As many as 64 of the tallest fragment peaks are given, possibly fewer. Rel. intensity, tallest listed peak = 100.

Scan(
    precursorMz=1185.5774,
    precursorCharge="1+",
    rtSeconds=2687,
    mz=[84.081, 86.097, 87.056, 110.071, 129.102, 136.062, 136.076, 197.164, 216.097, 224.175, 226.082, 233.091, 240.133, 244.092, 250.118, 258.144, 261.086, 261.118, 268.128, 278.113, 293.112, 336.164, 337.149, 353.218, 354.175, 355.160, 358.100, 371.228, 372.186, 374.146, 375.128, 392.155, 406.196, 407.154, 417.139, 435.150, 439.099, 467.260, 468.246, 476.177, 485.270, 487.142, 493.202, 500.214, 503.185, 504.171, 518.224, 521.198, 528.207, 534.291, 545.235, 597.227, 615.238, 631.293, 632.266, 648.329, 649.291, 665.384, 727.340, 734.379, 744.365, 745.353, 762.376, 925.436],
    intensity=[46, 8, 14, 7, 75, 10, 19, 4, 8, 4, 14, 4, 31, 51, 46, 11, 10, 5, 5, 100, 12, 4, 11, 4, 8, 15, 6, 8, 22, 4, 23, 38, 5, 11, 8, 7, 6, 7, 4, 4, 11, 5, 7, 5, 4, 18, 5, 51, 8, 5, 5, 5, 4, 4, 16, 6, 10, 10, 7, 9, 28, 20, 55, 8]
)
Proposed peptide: NYNEKIYEL (confidence 99%)
Mods: none
Chemical formula: C54H80N12O18
Theoretical neutral mass: 1184.5714 Da
Matched intensity: 72%
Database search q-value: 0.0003
Protein match: Ubiquitin recognition factor in ER-associated degradation protein 1 (UFD1, Q92890)
Position in protein: 161-169
Stretches of unproven order: N1-Y2, E8-L9
Annotation: 278.113 (b2); 762.376 (b6); 521.198 (b4); 244.092 (internal NE); 250.118 (a2); 84.081 (imm. K-NH3); 392.155 (b3); 240.133 (internal EK-H2O); 744.365 (b6-H2O); 372.186 (internal NEK); 745.353 (b6-NH3); 136.076 (imm. Y); 504.171 (b4-NH3); 632.266 (b5-NH3); 226.082 (internal NE-H2O); 87.056 (a1); 293.112 (internal YE); 407.154 (internal YNE); 485.270 (internal NEKI); 258.144 (internal EK); 649.291 (b5); 665.384 (y5); 734.379 (a6); 371.228 (internal EKI); 216.097 (internal NE-CO); 925.436 (b7); 86.097 (imm. L/I); 354.175 (internal NEK-H2O); 493.202 (a4); 534.291 (internal EKIY); 406.196 (y3-H2O); 353.218 (internal EKI-H2O); 503.185 (b4-H2O)

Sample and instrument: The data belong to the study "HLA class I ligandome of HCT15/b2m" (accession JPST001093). The origin of the sample is Homo sapiens. No protease was added before measurement. Instrument for these spectra: Q Exactive.